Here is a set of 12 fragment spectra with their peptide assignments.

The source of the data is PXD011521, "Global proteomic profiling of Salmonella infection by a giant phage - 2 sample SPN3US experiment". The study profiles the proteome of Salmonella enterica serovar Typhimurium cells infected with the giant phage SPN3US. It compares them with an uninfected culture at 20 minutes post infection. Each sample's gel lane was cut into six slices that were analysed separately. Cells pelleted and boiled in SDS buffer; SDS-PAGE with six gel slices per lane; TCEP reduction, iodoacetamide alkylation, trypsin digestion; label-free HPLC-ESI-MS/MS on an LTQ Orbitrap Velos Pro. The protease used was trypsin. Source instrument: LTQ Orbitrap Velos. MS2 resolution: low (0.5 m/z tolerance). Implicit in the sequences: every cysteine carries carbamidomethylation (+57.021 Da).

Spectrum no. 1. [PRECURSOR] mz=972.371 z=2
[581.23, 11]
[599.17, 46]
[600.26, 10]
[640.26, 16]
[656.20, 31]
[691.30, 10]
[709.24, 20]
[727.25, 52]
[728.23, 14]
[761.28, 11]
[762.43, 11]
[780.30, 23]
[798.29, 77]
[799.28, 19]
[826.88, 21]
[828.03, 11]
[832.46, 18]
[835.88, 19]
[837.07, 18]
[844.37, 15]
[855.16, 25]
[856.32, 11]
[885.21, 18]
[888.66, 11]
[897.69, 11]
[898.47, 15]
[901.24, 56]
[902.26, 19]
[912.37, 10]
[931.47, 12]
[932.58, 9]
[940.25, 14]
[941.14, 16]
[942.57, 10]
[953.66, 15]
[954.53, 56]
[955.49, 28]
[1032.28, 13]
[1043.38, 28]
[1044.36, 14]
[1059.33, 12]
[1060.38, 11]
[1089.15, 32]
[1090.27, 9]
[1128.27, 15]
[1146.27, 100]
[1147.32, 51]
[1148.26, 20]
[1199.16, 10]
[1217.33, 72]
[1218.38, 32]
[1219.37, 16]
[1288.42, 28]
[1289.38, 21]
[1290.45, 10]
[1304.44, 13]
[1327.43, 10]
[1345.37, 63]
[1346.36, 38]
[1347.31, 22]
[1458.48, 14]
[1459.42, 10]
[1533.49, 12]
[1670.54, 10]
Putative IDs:
1. SDAPDLGAAGGMGGM(ox)GGMGGMM (85%)
2. SDAPDLGAAGGM(ox)GGMGGMGGMM (10%)
The doubt is over which residue is modified.
Fragment assignments for the leading candidate:
- 581.23: b_6-H2O
- 599.17: b_6
- 600.26: b_6 isotope
- 640.26: y_7
- 656.20: b_7
- 709.24: b_8-H2O
- 727.25: b_8
- 728.23: b_8 isotope
- 780.30: b_9-H2O
- 798.29: b_9
- 799.28: b_9 isotope
- 855.16: b_10
- 856.32: b_10 isotope
- 901.24: y_10
- 902.26: y_10 isotope
- 912.37: b_11
- 1032.28: y_11
- 1043.38: b_12
- 1044.36: b_12 isotope
- 1089.15: y_12
- 1090.27: y_12 isotope
- 1146.27: y_13
- 1147.32: y_13 isotope
- 1217.33: y_14
- 1218.38: y_14 isotope
- 1288.42: y_15
- 1289.38: y_15 isotope
- 1304.44: b_15
- 1345.37: y_16
- 1346.36: y_16 isotope
- 1458.48: y_17
- 1459.42: y_17 isotope
- 1670.54: y_19

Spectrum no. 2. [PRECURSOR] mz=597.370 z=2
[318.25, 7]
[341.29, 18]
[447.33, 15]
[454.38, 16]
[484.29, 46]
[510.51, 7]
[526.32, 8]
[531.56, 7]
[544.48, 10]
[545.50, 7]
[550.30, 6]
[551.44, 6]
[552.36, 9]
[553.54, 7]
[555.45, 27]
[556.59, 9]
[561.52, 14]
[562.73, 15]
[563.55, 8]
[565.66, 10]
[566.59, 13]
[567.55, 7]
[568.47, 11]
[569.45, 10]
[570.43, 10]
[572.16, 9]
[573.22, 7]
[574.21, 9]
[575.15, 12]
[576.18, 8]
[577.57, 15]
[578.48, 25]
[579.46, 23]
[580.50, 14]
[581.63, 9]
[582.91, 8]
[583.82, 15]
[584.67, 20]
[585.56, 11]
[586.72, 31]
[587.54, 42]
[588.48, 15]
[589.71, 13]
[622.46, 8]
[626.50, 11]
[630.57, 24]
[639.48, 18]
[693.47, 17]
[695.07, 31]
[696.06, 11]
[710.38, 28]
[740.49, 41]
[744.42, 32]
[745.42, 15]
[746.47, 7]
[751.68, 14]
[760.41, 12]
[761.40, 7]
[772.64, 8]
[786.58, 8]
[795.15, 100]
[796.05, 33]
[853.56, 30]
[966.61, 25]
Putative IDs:
1. NILINAAPIVR (99%)
Fragment assignments:
- 341.29: b_3
- 454.38: b_4
- 484.29: y_4
- 550.30: b_5-H2O
- 555.45: y_5
- 556.59: y_5 isotope
- 568.47: b_5
- 622.46: b_6-NH3
- 626.50: y_6
- 639.48: b_6
- 693.47: b_7-NH3
- 710.38: b_7
- 740.49: y_7
- 853.56: y_8
- 966.61: y_9

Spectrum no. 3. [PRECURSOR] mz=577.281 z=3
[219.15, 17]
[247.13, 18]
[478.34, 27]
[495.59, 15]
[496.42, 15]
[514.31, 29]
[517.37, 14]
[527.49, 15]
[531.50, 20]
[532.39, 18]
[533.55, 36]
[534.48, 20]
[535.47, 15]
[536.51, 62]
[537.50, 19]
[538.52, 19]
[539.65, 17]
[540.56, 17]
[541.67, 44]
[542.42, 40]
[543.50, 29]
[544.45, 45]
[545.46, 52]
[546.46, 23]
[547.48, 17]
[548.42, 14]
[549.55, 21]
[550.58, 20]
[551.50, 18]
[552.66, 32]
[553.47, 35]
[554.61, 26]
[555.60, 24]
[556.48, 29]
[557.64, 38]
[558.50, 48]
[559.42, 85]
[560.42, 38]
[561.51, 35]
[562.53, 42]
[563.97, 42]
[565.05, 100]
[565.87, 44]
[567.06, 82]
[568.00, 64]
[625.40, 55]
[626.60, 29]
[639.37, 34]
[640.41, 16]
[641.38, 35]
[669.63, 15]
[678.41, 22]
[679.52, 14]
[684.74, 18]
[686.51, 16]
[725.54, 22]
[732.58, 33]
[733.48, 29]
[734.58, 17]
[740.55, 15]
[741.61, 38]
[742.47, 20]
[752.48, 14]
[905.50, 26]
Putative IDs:
1. FVITANDQTVYSESR (90%)
Fragment assignments:
- 219.15: a_2
- 247.13: b_2
- 478.34: y_4
- 514.31: b_5-H2O
- 536.51: b_10-H2O++
- 545.46: b_10++
- 641.38: y_5
- 740.55: y_6

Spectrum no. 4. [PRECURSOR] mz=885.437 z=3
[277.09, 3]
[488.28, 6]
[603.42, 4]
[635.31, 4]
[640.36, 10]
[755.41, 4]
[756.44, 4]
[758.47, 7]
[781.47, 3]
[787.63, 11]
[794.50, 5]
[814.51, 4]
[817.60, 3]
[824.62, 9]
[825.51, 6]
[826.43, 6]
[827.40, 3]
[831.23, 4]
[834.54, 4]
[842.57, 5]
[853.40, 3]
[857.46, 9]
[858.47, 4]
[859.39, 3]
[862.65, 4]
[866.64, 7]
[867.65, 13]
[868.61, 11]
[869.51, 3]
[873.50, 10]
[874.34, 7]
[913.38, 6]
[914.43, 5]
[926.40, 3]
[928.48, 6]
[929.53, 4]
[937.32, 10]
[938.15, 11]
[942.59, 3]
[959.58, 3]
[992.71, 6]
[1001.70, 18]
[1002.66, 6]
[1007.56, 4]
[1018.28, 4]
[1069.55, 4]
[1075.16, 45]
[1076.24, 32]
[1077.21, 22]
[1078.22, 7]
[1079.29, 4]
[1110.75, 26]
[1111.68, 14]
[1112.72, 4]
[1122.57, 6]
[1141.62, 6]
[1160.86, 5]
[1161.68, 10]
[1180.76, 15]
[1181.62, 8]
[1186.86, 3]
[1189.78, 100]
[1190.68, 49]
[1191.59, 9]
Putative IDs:
1. YLGTAFQLIDDLLDYSADGEHLGK (99%)
Fragment assignments:
- 277.09: b_2
- 488.28: b_5-H2O
- 635.31: b_6-H2O
- 640.36: y_6
- 755.41: y_7
- 781.47: b_7
- 824.62: y_15++
- 913.38: y_9
- 937.32: y_17++
- 1001.70: y_18++
- 1007.56: b_9
- 1075.16: y_19++
- 1110.75: y_20++
- 1122.57: b_10
- 1180.76: y_22-H2O++
- 1189.78: y_22++

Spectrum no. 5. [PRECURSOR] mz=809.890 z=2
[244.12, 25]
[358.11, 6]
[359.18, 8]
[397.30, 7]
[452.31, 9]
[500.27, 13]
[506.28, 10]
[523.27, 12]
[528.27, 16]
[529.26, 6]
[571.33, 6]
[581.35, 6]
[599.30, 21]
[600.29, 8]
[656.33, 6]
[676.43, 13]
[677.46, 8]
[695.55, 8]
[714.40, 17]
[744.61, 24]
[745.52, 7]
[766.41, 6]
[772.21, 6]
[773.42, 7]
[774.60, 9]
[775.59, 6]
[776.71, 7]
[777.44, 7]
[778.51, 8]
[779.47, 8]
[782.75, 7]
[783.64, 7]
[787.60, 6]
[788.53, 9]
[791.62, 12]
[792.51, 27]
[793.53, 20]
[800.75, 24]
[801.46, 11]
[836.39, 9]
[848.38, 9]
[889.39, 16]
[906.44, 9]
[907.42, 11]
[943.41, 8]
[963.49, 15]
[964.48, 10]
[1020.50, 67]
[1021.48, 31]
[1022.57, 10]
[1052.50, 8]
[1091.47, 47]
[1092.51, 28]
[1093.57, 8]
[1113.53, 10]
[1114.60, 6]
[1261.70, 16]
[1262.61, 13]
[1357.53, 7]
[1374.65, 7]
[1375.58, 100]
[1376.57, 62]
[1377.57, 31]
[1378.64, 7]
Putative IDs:
1. MPEGLAGGTEGIFDPK (99%)
Fragment assignments:
- 244.12: y_2
- 358.11: b_3
- 359.18: y_3
- 397.30: b_4-H2O
- 500.27: a_5
- 506.28: y_4
- 528.27: b_5
- 529.26: b_5 isotope
- 571.33: a_6
- 581.35: b_6-H2O
- 599.30: b_6
- 600.29: b_6 isotope
- 656.33: b_7
- 676.43: y_6
- 677.46: y_6 isotope
- 744.61: y_15++
- 800.75: parent-H2O++
- 889.39: y_8-NH3
- 906.44: y_8
- 943.41: b_10
- 963.49: y_9
- 964.48: y_9 isotope
- 1020.50: y_10
- 1021.48: y_10 isotope
- 1091.47: y_11
- 1092.51: y_11 isotope
- 1113.53: b_12
- 1114.60: b_12 isotope
- 1261.70: y_13
- 1262.61: y_13 isotope
- 1357.53: b_14-H2O
- 1375.58: b_14
- 1376.57: b_14 isotope

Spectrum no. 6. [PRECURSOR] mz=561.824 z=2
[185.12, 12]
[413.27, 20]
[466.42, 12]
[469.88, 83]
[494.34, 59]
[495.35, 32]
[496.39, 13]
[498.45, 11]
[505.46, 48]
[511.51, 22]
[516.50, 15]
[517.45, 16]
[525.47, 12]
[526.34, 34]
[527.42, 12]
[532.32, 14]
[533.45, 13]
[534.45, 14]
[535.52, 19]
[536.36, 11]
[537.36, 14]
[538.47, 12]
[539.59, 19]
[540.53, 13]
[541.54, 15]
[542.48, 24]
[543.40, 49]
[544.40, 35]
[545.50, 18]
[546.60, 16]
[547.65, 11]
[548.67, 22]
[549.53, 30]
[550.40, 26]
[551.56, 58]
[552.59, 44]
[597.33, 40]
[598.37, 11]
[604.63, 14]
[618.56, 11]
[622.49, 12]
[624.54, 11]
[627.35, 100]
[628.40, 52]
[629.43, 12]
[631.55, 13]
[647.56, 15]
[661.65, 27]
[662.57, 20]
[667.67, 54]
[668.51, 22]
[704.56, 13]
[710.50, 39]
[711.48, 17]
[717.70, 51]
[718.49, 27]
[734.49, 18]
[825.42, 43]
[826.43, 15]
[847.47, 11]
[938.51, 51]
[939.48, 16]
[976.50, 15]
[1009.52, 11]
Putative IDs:
1. IALDLAHLEK (99%)
Fragment assignments:
- 185.12: b_2
- 413.27: b_4
- 469.88: y_8++
- 505.46: y_9++
- 526.34: y_4 or b_5
- 597.33: y_5
- 598.37: y_5 isotope
- 710.50: y_6
- 711.48: y_6 isotope
- 734.49: b_7
- 825.42: y_7
- 826.43: y_7 isotope
- 847.47: b_8
- 938.51: y_8
- 939.48: y_8 isotope
- 976.50: b_9
- 1009.52: y_9

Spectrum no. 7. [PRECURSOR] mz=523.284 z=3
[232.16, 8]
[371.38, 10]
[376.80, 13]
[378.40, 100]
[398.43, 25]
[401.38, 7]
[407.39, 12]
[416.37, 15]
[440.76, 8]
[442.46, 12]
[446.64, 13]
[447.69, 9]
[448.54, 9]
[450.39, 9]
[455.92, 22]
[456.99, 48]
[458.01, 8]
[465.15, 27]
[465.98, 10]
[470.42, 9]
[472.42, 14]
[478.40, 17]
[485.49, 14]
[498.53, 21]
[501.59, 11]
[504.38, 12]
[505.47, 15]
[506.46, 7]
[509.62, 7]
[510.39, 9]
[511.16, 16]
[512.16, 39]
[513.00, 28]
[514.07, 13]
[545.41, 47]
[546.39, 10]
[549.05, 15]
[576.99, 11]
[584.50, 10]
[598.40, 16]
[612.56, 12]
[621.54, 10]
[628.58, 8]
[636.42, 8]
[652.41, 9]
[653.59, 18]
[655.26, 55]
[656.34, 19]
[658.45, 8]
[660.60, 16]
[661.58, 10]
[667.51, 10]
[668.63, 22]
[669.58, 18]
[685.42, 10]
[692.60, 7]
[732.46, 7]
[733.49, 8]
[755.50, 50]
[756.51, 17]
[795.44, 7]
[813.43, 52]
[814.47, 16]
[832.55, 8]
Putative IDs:
1. IAQGDLSQPIEALGR (99%)
Fragment assignments:
- 232.16: y_2
- 378.40: y_7++
- 407.39: b_8++
- 416.37: y_4
- 442.46: y_8++
- 455.92: b_9++
- 512.16: b_10++
- 545.41: y_5
- 546.39: y_5 isotope
- 576.99: b_11++
- 598.40: b_6
- 612.56: b_12++
- 628.58: y_12++
- 658.45: y_6
- 685.42: b_7
- 692.60: y_13++
- 755.50: y_7
- 756.51: y_7 isotope
- 795.44: b_8-H2O
- 813.43: b_8
- 814.47: b_8 isotope

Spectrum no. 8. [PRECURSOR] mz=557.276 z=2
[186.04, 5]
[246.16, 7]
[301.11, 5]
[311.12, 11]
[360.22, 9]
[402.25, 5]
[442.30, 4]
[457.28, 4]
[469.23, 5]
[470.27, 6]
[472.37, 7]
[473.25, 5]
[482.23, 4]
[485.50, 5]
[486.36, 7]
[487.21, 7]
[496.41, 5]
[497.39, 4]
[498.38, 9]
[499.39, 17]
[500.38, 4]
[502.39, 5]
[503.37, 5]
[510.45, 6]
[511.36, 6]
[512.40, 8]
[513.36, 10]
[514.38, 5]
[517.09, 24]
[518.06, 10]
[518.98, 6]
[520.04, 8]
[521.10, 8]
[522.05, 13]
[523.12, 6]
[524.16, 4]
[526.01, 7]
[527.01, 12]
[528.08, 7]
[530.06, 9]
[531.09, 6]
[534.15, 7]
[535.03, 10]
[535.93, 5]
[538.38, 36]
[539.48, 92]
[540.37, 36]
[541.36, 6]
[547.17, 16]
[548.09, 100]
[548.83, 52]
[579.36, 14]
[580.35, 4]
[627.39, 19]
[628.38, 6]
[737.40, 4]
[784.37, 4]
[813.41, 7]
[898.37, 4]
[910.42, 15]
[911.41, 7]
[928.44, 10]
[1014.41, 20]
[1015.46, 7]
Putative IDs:
1. ANDADPGLNVK (99%)
Fragment assignments:
- 186.04: b_2
- 246.16: y_2
- 301.11: b_3
- 360.22: y_3
- 469.23: b_5-H2O
- 470.27: b_5-NH3
- 487.21: b_5
- 522.05: y_10++
- 530.06: y_5
- 548.09: parent-H2O++
- 627.39: y_6
- 628.38: y_6 isotope
- 737.40: b_8-NH3
- 813.41: y_8
- 910.42: y_9-H2O
- 928.44: y_9

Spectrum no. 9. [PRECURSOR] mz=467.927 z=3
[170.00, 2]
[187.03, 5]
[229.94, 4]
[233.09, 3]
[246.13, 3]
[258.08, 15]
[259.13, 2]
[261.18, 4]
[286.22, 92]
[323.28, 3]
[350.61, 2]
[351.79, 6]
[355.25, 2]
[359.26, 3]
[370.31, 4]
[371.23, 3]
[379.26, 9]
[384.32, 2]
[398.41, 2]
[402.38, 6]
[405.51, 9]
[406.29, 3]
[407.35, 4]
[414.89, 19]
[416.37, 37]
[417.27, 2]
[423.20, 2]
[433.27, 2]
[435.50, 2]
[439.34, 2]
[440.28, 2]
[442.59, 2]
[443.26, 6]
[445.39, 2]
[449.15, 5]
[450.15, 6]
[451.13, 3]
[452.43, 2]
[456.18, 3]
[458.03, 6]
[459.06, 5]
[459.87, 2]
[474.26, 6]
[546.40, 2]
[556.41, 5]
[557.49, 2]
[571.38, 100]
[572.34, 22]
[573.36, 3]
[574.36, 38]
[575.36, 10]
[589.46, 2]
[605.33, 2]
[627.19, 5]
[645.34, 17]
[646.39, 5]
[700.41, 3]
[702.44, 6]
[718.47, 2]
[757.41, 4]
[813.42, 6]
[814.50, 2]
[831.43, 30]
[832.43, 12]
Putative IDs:
1. FLSLIAGEPDIAR (99%)
Fragment assignments:
- 246.13: y_2
- 261.18: b_2
- 286.22: y_5++
- 323.28: b_6++
- 351.79: b_7++
- 359.26: y_3
- 379.26: y_7++
- 414.89: y_8++
- 416.37: b_8++
- 443.26: b_4-H2O
- 474.26: y_4
- 571.38: y_5 or y_11++
- 574.36: b_5
- 575.36: b_5 isotope
- 645.34: b_6
- 646.39: b_6 isotope
- 700.41: y_6
- 702.44: b_7
- 757.41: y_7
- 813.42: b_8-H2O
- 814.50: b_8-H2O isotope
- 831.43: b_8
- 832.43: b_8 isotope

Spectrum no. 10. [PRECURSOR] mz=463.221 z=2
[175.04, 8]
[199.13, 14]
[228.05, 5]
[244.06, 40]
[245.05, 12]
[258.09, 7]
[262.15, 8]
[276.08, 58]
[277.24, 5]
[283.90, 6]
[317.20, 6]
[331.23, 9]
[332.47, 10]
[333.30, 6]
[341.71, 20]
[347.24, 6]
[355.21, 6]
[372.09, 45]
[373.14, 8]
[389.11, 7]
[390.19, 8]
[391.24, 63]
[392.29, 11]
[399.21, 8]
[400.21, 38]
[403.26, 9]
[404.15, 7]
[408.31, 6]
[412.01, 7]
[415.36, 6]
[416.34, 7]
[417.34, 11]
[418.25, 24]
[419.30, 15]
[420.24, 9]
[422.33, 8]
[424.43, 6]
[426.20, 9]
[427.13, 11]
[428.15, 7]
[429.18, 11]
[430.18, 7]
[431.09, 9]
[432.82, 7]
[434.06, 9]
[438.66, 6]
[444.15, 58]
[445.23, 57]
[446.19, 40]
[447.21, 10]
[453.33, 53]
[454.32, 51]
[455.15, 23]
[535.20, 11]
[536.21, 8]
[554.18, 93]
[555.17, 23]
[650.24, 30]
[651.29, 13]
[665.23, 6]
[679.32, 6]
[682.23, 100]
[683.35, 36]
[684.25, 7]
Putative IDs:
1. SGVQYDTR (99%)
Fragment assignments:
- 175.04: y_1
- 244.06: b_3
- 258.09: y_2-H2O
- 276.08: y_2
- 341.71: y_5++
- 372.09: b_4
- 391.24: y_3 or y_6++
- 535.20: b_5
- 554.18: y_4
- 555.17: y_4 isotope
- 650.24: b_6
- 651.29: b_6 isotope
- 665.23: y_5-NH3
- 682.23: y_5
- 683.35: y_5 isotope

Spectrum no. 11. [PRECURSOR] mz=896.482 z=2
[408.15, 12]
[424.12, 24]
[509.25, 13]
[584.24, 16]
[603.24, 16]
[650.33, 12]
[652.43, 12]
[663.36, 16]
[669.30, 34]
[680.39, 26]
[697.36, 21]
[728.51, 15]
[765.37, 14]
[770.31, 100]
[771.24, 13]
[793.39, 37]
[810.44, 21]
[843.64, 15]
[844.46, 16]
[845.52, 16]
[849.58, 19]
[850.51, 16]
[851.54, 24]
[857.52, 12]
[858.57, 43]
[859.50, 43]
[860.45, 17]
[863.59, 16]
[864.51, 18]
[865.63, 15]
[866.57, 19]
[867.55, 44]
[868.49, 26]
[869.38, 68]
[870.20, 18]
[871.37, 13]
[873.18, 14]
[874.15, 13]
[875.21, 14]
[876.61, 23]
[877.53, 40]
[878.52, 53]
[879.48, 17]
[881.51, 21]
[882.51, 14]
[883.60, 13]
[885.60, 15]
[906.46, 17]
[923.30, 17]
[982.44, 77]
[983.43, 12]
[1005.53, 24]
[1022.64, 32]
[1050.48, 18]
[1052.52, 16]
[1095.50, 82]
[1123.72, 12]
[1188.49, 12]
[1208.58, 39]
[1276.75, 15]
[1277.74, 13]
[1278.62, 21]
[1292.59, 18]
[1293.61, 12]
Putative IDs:
1. LGFEHLLLVTGEHQAK (90%)
Fragment assignments:
- 584.24: b_5
- 669.30: y_6
- 697.36: b_6
- 770.31: y_7
- 771.24: y_7 isotope
- 810.44: b_7
- 869.38: y_8
- 870.20: y_8 isotope
- 982.44: y_9
- 983.43: y_9 isotope
- 1022.64: b_9
- 1095.50: y_10
- 1123.72: b_10
- 1208.58: y_11

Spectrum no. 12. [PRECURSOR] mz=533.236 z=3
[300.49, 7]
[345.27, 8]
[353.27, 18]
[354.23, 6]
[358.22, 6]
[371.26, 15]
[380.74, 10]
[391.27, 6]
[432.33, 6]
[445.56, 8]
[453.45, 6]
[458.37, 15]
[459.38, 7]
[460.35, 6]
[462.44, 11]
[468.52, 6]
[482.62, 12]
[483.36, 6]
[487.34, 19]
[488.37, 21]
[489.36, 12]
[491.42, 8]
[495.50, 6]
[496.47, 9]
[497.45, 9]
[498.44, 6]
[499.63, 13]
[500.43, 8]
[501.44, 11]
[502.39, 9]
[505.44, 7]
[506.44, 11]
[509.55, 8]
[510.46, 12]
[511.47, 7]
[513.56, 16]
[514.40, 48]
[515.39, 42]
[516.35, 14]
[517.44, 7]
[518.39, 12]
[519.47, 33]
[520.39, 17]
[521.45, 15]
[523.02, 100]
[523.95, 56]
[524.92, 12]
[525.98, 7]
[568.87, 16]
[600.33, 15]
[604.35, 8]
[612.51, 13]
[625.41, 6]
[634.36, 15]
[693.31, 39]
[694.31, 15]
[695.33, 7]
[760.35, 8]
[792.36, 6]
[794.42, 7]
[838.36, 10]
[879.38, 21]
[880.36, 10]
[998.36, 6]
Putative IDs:
1. RSNEICGFNEDTR (99%)
Fragment assignments:
- 358.22: b_3
- 380.74: b_6++
- 487.34: b_4
- 600.33: b_5
- 604.35: b_10++
- 634.36: y_5
- 760.35: b_6
- 838.36: y_7
- 998.36: y_8